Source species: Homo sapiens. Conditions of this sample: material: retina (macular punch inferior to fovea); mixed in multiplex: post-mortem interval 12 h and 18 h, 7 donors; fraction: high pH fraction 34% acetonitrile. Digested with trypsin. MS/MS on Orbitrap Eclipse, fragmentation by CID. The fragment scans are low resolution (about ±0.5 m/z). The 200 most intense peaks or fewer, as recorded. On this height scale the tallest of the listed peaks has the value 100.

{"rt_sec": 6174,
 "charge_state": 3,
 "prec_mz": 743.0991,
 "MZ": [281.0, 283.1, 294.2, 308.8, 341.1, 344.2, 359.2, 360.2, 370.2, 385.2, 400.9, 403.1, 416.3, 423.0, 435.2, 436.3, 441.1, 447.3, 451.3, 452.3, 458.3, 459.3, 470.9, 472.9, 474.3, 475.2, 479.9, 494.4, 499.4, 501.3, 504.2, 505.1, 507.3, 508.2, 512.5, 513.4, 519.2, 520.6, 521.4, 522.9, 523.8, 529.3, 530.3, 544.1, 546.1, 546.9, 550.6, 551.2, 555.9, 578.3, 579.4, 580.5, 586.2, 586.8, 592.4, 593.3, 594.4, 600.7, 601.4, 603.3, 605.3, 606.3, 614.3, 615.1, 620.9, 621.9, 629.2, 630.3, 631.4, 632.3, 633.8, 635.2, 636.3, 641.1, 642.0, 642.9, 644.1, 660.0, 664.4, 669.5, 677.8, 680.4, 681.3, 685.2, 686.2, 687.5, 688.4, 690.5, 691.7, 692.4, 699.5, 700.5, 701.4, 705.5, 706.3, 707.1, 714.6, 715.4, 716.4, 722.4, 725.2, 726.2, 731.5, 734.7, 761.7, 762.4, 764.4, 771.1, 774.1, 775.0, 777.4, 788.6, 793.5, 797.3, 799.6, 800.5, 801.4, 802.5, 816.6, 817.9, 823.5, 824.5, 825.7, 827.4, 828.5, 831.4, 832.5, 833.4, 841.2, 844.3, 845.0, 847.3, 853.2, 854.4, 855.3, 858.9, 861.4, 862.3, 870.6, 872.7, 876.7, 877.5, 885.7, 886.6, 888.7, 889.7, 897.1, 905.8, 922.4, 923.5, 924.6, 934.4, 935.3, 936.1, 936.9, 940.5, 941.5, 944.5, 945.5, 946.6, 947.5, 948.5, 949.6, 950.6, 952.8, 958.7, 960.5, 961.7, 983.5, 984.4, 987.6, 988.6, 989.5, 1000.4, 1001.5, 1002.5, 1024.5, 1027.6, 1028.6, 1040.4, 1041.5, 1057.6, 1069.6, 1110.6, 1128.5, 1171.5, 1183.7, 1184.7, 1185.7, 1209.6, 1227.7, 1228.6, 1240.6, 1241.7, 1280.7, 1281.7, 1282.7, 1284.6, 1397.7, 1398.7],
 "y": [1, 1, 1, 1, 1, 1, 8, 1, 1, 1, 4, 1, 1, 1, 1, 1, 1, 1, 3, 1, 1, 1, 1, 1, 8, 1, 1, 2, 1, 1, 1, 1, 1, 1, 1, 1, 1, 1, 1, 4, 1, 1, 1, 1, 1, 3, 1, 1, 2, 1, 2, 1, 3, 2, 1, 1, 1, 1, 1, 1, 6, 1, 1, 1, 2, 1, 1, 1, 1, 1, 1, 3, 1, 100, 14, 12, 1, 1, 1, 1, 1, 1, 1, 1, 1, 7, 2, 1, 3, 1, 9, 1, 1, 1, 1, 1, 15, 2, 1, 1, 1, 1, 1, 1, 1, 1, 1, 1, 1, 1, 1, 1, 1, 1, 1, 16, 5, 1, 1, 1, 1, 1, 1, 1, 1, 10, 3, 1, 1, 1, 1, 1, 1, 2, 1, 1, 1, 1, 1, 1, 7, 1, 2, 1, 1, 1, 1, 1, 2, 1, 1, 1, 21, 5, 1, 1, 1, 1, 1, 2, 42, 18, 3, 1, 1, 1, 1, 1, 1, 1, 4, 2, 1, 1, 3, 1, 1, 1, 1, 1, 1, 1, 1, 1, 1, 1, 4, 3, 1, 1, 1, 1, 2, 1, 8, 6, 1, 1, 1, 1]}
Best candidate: (+304.21)-VDPALFPPVPLFTAVPSR [0.90]
Theoretical neutral mass: 2226.2737 Da
Matched intensity: 60%
Bond coverage: 7 of 17
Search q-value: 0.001
Source protein: Mannosyl-oligosaccharide glucosidase (MOGS, Q13724)
Protein's organism: Homo sapiens
Measured neutral mass: 2226.275 Da
Identified fragments: 359.2 y3, 360.2 y3 13C, 474.3 b6++, 620.9 b9++, 641.1 y12++, 687.5 b4, 688.4 b4 13C, 714.6 y13++, 800.5 b5, 801.4 b5 13C, 876.7 b14-H2O++, 885.7 b14++, 935.3 b15++, 947.5 b6, 948.5 b6 13C, 987.6 y9, 988.6 y9 13C, 1183.7 y11, 1184.7 y11 13C, 1280.7 y12, 1281.7 y12 13C